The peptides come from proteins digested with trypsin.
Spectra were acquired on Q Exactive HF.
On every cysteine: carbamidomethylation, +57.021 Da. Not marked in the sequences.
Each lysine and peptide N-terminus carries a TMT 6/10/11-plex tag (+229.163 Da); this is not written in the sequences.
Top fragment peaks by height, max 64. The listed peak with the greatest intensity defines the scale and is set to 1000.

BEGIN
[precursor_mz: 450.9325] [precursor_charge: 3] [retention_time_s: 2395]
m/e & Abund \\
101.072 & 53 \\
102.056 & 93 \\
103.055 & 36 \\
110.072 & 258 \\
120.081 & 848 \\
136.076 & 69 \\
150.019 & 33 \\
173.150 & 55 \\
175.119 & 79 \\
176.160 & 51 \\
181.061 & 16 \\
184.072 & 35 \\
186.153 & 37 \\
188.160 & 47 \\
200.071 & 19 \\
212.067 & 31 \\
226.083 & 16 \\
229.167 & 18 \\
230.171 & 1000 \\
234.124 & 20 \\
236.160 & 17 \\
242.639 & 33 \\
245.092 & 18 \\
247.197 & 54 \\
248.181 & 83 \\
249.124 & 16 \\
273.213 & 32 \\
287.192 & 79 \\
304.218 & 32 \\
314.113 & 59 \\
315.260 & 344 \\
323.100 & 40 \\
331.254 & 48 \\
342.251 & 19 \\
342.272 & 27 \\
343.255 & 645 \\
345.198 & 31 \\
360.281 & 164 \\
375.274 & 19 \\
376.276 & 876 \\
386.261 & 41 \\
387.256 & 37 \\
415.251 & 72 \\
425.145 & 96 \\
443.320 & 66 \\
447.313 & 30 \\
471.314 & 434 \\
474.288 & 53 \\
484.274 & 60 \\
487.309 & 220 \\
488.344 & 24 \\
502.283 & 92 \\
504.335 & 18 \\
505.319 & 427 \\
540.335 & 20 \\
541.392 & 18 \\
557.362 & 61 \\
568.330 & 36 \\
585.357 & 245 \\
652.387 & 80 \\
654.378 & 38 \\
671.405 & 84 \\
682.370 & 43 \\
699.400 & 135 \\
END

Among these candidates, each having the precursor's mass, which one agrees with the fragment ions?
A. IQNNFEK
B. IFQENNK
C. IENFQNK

Option A.

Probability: 99%
Fragment assignments: y1 (376.276) | y2 (505.319) | y3 (652.387) | b1 (343.255) | b2 (471.314) | b3 (585.357) | b4 (699.400) | y2-H2O (487.309) | b3-NH3 (568.330) | b4-NH3 (682.370) | a1 (315.260) | a2 (443.320) | a3 (557.362) | a4 (671.405) | imm Q (101.072) | imm E (102.056) | imm F (120.081) | tag ion (230.171)